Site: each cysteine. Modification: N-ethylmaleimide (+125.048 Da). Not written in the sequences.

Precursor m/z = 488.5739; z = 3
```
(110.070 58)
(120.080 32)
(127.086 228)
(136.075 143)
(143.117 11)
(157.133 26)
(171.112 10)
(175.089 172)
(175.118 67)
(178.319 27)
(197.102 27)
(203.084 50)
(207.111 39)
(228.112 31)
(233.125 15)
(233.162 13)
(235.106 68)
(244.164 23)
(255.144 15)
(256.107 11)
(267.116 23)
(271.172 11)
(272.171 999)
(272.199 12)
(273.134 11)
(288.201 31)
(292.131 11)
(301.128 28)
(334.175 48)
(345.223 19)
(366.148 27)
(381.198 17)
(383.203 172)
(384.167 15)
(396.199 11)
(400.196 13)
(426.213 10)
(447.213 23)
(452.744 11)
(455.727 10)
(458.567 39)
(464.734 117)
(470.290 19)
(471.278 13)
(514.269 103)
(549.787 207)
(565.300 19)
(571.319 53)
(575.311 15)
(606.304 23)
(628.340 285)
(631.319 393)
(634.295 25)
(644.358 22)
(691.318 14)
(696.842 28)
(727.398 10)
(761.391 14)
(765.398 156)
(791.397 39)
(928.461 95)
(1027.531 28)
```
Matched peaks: y1 (175.118); y2 (288.201); y3 (345.223); y5 (571.319); y6 (628.340); y7 (765.398); y7²⁺ (383.203); y8 (928.461); y8²⁺ (464.734); y9 (1027.531); y9²⁺ (514.269); y10²⁺ (549.787); y11²⁺ (631.319); y12²⁺ (696.842); b2 (203.084); b3 (366.148); y2-NH3 (271.172); y8-H2O²⁺ (455.727); a2 (175.089); internal AV-CO (143.117); internal AV (171.112); internal YA-CO (207.111); internal YA (235.106); internal YH-CO (273.134); internal YH (301.128); internal YAV (334.175); internal VYH (400.196); imm. H (110.070); imm. Y (136.075)
Leading candidate: AMYAVYHGPEGLR
How sure: very high, 99%
Formula: C66H98N18O18S
Theoretical neutral mass: 1462.7027 Da
Precursor mass error: -1.9 ppm
Bond coverage: 11 of 12
Precursor neutral mass: 1462.700 Da

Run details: Species listed for the study: Yarrowia lipolytica and Rhodotorula toruloides. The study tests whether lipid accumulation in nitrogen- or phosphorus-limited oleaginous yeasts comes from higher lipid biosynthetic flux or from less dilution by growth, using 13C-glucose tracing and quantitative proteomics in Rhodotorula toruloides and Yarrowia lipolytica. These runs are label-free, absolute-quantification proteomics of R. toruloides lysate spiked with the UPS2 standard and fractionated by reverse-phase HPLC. Experimental condition: strain: IFO0880; material: cells; method: label-free data-dependent acquisition, Orbitrap Fusion Lumos. Digestion enzyme: trypsin. Precursor fragmentation: HCD.